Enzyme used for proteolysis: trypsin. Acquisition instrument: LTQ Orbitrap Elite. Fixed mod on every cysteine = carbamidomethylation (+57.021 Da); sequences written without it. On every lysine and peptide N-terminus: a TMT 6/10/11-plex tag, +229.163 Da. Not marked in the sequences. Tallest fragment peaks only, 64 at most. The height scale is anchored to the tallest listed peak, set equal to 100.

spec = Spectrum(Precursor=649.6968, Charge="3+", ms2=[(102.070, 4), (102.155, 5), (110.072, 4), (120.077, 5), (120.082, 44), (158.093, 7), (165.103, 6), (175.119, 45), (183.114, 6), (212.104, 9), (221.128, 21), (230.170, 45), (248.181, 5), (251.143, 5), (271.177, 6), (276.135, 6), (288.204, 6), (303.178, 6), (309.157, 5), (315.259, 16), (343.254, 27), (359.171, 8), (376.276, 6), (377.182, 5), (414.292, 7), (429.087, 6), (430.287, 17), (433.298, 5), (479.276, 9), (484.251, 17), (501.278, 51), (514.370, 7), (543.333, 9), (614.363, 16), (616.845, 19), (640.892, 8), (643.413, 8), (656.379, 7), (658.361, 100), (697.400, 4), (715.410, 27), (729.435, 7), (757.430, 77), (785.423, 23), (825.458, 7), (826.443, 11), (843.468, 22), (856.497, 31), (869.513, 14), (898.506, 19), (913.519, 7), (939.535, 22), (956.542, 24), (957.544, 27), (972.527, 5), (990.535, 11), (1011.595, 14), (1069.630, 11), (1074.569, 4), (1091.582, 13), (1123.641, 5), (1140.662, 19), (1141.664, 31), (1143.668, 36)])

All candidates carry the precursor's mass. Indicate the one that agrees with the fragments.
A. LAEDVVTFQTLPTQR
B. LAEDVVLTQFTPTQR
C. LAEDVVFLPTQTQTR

Answer: A

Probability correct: 0.99
Fragment assignments: {"b4": 658.361, "b5": 757.430, "y4": 501.278, "y1": 175.119, "cleaved tag": 230.170, "F immonium": 120.082, "b6": 856.497, "b1": 343.254, "y6": 715.410, "b7": 957.544, "y7": 843.468, "b7-H2O": 939.535, "y4-NH3": 484.251, "y5": 614.363, "a1": 315.259, "y9": 1091.582, "y7-NH3": 826.443, "y8": 990.535, "b3": 543.333, "internal-TFQ-H2O": 359.171, "a5": 729.435, "y1-NH3": 158.093, "y7-H2O": 825.458, "b2": 414.292, "internal-FQ": 276.135, "y2": 303.178, "internal-TFQ": 377.182, "y4^2": 251.143, "y8-H2O": 972.527, "y6-H2O": 697.400}